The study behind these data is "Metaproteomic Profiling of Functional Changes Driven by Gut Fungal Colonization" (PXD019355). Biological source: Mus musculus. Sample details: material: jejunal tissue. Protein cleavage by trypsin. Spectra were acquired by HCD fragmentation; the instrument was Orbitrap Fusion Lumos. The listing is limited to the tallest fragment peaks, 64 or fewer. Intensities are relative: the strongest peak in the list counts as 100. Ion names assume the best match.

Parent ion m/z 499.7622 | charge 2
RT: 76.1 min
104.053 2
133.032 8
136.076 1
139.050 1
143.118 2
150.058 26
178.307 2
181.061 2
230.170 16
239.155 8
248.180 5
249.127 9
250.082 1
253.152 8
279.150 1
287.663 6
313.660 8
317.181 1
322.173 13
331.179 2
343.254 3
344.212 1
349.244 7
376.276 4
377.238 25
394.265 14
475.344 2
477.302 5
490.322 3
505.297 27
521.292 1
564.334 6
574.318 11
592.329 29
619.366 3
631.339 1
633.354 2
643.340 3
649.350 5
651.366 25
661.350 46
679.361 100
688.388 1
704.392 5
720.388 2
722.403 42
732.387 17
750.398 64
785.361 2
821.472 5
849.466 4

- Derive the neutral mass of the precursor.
  That works out to 997.510 Da: (m/z − 1.00728) × 2.

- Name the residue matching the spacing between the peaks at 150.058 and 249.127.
  The gap is 99.069, which matches valine (V), residue mass 99.068.

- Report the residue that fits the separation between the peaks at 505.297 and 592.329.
  Subtraction gives 87.032, which matches the residue mass of serine (S) (87.032).

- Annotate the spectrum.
  104.053 imm(M); 150.058 y(1); 230.170 intact tag; 249.127 y(2); 349.244 a(1); 377.238 b(1); 477.302 a(2); 505.297 b(2); 564.334 a(3); 574.318 b(3)-H2O; 592.329 b(3); 651.366 a(4); 661.350 b(4)-H2O; 679.361 b(4); 722.403 a(5); 732.387 b(5)-H2O; 750.398 b(5); 821.472 a(6); 849.466 b(6)

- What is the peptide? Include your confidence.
  [TMT6plex]-FQSSAVM (99%)

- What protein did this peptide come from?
  Histone H3.1 (H3c1, P68433), residues 85 to 91; it is shared, with other genes numbering 5.

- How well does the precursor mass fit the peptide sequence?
  The m/z calculates to 499.7626, so the error is -0.7 ppm.